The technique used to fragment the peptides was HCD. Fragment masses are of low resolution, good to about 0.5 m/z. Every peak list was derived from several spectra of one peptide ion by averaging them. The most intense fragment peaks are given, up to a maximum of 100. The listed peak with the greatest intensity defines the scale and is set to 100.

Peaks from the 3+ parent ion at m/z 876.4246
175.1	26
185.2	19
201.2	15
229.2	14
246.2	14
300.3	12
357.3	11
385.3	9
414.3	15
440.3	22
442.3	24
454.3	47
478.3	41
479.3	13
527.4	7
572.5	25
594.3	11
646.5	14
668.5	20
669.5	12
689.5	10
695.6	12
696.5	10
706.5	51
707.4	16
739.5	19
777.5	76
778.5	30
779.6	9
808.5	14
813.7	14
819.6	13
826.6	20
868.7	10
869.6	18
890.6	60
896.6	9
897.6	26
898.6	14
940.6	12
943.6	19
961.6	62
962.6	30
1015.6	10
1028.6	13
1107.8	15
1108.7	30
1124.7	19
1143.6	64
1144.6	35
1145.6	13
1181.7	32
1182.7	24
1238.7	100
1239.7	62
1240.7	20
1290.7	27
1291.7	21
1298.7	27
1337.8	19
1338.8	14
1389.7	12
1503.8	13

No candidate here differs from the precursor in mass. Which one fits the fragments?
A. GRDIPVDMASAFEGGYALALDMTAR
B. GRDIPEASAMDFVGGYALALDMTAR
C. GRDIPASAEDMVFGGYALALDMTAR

Option: B; peptide: GRDIPEASAMDFVGGYALALDMTAR. Ion types: b and y; matched: 15 for A, 25 for B and 19 for C.

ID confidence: very high, 99%
Ion assignments: 175.1: y1, 229.2: y2-NH3, 246.2: y2, 442.3: b4, 478.3: y4, 479.3: y4+i, 572.5: b11(2+), 668.5: b6, 689.5: y6-NH3, 695.6: b13(2+), 706.5: y6, 707.4: y6+i, 739.5: b7, 777.5: y7, 778.5: y7+i, 808.5: b8-H2O, 826.6: b8, 869.6: b17(2+), 890.6: y8, 897.6: b9, 898.6: b9+i, 943.6: y9-H2O, 961.6: y9, 962.6: y9+i, 1028.6: b10, 1124.7: y10, 1143.6: b11, 1144.6: b11+i, 1181.7: y11, 1182.7: y11+i, 1238.7: y12, 1239.7: y12+i, 1290.7: b12, 1291.7: b12+i, 1337.8: y13, 1338.8: y13+i, 1389.7: b13, 1503.8: b15